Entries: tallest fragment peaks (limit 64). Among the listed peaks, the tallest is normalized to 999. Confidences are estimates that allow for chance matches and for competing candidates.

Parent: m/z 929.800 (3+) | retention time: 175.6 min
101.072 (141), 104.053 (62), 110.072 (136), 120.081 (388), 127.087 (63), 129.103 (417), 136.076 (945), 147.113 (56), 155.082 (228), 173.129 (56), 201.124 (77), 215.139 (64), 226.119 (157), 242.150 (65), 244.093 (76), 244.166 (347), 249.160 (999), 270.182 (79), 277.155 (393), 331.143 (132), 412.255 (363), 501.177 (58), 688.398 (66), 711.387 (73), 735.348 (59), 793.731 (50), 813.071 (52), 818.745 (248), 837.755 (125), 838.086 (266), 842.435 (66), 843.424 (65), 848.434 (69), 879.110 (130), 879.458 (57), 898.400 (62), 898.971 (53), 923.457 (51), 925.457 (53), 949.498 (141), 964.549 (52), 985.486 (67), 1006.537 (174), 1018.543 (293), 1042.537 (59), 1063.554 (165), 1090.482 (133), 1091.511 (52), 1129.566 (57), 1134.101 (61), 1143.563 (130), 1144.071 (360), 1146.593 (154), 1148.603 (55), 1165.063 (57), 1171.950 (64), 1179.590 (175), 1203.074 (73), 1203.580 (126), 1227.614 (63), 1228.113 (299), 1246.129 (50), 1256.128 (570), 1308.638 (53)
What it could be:
  YLGPAC[Carbamidomethyl]DLTLFDFKQGILC[Carbamidomethyl]YPAPK (confidence 99%)
Mods: carbamidomethylation on C6 and carbamidomethylation on C19 | Calculated monoisotopic mass: 2786.3812 Da | Intensity explained: 69% | Cleavages seen: 15 of 23 | Species: Homo sapiens | Order taken from the database: Y1-L2, P4-A5, D7-L8, F11-D12, F13-K14, G16-I17, C19-Y20, P21-A22
Peak assignments:
101.072	Q immonium
120.081	F immonium
127.087	int GP-CO
129.103	y1-H2O+
136.076	Y immonium
147.113	y1+
155.082	int GP
215.139	int LT
226.119	int GPA
244.166	y2+
249.160	a2+
277.155	b2+
412.255	y4+
711.387	y12++
735.348	y6+
818.745	y21+++
837.755	y22+++
838.086	y22+++ isotope
842.435	y14++
848.434	y7+
898.971	y15++
949.498	y16++
1018.543	y9+
1063.554	y18++
1129.566	y10-NH3+
1143.563	y19++
1146.593	y10+
1227.614	y21++
1256.128	y22++

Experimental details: Organism: Homo sapiens. The sample: strain: K562; material: nuclear fraction; extract: total protein; method: nanoLC-MS/MS Q Exactive Plus, data-dependent. Enzyme used for proteolysis: trypsin. The experiment used HCD for fragmentation.